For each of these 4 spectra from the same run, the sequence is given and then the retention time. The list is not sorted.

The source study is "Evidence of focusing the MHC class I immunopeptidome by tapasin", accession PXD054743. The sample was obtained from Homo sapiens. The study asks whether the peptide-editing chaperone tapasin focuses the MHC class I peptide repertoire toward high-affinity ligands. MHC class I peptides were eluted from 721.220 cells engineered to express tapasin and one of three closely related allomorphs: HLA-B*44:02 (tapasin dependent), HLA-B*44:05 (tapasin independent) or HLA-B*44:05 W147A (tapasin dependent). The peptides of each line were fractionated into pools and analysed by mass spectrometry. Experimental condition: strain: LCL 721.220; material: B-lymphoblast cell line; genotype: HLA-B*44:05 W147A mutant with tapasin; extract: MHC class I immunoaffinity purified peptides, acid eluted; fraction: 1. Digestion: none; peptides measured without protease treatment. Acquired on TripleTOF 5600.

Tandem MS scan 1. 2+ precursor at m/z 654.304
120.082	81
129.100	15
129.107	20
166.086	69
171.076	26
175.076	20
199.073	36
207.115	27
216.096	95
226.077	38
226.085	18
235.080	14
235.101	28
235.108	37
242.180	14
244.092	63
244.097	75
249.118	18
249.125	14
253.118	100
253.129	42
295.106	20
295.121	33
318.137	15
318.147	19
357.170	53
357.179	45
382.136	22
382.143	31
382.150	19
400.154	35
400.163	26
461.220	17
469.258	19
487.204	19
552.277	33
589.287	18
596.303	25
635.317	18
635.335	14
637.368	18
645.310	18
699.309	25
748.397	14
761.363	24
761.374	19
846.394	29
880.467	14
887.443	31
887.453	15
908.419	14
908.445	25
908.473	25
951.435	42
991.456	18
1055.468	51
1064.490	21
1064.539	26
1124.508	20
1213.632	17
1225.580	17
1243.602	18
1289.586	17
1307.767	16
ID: NELKEFFM(ox)SF 0.99
Ions assigned:
immonium F 120.08
y1 166.09
a2 216.10
b2-H2O 226.09
y2-H2O 235.11
b2 244.09
y2 253.12
b3 357.18
y3-H2O 382.14
y3 400.15
int KEFF 552.28
b5-H2O 596.30
precursor-H2O(2+) 645.31
b6 761.37
b7 908.45
y7 951.44
b8 1055.47
b9-H2O 1124.51
Elution time: 68.8 minutes

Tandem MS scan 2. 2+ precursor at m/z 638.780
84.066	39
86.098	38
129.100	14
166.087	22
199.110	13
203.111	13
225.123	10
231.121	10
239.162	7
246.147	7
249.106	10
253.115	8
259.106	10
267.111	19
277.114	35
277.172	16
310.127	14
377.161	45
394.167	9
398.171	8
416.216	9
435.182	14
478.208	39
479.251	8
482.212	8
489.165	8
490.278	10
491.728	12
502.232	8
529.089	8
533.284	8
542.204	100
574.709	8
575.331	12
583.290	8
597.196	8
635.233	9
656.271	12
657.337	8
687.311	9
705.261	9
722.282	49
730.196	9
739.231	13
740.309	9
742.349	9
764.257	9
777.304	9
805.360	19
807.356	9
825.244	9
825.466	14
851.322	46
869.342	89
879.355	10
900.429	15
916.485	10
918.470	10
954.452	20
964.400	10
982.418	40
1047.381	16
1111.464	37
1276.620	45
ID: HEQM(ox)PTEIEF 0.99
Ions assigned:
immonium L/I 86.10
y1 166.09
int PT 199.11
b2 267.11
y2-H2O 277.11
b3-H2O 377.16
b7(2+) 435.18
b4-CH4SO 478.21
b8(2+) 491.73
b4 542.20
b6-H2O 722.28
b6 740.31
b7-H2O 851.32
b7 869.34
b8-H2O 964.40
b8 982.42
b9 1111.46
Elution time: 44.4 minutes

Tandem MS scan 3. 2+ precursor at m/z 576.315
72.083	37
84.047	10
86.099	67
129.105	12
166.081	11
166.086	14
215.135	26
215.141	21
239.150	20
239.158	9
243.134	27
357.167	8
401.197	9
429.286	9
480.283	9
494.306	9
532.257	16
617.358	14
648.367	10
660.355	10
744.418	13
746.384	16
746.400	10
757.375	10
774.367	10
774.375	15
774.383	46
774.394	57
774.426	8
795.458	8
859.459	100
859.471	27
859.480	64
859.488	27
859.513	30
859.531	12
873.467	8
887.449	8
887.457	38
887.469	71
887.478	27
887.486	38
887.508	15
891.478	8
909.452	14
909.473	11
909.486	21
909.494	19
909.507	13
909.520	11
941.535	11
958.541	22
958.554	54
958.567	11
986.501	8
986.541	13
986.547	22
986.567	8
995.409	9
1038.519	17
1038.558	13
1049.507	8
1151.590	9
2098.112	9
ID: LENFRNLVF 0.99
Ions assigned:
immonium V 72.08
immonium L/I 86.10
y1 166.09
a2 215.14
b2 243.13
b5 660.36
b6-NH3 757.38
b6 774.39
y6 795.46
a7 859.48
b7 887.47
y7 909.49
a8 958.54
b8 986.54
y8 1038.52
Elution time: 60.0 minutes

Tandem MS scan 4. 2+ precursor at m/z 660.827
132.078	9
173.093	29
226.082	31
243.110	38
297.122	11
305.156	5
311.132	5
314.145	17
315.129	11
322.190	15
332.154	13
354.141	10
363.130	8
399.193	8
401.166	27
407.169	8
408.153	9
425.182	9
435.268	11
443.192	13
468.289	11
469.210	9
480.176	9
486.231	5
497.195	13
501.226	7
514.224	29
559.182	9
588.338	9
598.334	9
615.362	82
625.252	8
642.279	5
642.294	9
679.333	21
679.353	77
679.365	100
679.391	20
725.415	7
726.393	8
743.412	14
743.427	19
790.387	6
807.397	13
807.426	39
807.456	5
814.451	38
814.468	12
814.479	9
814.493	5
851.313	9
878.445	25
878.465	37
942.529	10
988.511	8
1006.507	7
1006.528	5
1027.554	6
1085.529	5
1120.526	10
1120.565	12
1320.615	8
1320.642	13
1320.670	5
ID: AENQAQPM(ox)LRF 0.99
Ions assigned:
a2 173.09
b3-H2O 297.12
y2-NH3 305.16
b3 315.13
y2 322.19
b4-H2O 425.18
y3 435.27
b4 443.19
a5 486.23
b5-NH3 497.20
b5 514.22
y5-CH4SO 615.36
b6-NH3 625.25
b6 642.28
y5 679.37
y6-CH4SO 743.43
y6-NH3 790.39
y6 807.43
y7-CH4SO 814.47
y7 878.47
y8-CH4SO 942.53
y8 1006.51
y9 1120.57
precursor 1320.64
Elution time: 43.9 minutes